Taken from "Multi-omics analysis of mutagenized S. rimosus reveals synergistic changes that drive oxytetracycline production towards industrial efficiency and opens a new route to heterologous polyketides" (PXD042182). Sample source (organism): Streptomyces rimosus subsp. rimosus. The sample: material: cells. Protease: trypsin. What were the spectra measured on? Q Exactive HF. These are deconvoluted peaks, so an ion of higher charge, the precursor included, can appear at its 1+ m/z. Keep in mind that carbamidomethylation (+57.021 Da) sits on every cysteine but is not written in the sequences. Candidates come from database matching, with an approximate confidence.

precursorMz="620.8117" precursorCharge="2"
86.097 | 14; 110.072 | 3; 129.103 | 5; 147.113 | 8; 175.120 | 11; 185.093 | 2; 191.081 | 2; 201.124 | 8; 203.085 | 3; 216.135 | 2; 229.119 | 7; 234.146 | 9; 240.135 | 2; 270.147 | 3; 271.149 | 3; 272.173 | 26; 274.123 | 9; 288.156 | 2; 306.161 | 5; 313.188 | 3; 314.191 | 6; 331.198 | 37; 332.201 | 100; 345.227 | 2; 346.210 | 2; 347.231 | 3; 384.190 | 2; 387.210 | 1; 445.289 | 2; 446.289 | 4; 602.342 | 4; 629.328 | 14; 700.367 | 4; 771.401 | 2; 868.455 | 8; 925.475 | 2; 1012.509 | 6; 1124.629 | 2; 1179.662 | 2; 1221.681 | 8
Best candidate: VESGPAAPADGAAK
How sure: secure
Lower-ranked matches: none
Modified residues: none; Formula: C52H85N15O20; Calculated monoisotopic mass: 1239.6095 Da; Matched intensity: 22%; Cleavages seen: 8 of 13; Observed mass: 1239.609 Da; Order not shown by the fragments: V1-E2, P8-D10, G11-A13
Interpreted peaks: 129.103 y1-H2O, 147.113 y1, 201.124 a2, 229.119 b2, 240.135 internal PAA, 288.156 a3, 306.161 y7-H2O 2+, 346.210 y4, 629.328 y7, 700.367 y8, 771.401 y9, 868.455 y10, 925.475 y11, 1012.509 y12